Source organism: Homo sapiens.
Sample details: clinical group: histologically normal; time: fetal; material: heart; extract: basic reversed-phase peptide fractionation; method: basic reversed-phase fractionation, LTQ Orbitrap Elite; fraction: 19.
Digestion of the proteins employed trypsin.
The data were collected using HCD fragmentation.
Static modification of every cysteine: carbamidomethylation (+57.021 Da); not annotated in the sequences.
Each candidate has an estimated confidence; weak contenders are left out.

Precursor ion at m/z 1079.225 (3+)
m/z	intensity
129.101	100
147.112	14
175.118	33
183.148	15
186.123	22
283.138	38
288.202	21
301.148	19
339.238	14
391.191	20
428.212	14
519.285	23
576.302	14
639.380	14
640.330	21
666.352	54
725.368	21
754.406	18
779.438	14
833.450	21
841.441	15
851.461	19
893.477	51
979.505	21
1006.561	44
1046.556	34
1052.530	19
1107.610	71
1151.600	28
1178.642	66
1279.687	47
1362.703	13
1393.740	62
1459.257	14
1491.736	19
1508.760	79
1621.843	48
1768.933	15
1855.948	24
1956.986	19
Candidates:
1. DGKPLKDSPNVQTSFLDNTATLNIFKTDR [99%]
Modified residues: none
Elemental formula: C141H227N39O48
Protein match: Titin (TTN, Q8WZ42)
Protein positions: 9020-9048
Organism: Homo sapiens
Peaks accounted for: 175.118 y1+, 186.123 int(GK), 283.138 b3-H2O+, 301.148 b3+, 339.238 int(KPL), 391.191 y3+, 428.212 int(KDSP), 519.285 y4+, 576.302 b11++, 639.380 b6+, 640.330 b12++, 666.352 y5+, 725.368 b14-H2O++, 754.406 b7+, 779.438 y6+, 841.441 b8+, 893.477 y7+, 1006.561 y8+, 1052.530 b10+, 1107.610 y9+, 1151.600 b11+, 1178.642 y10+, 1279.687 y11+, 1362.703 b13-H2O+, 1393.740 y12+, 1459.257 y26-H2O++, 1491.736 y13-NH3+, 1508.760 y13+, 1621.843 y14+, 1768.933 y15+, 1855.948 y16+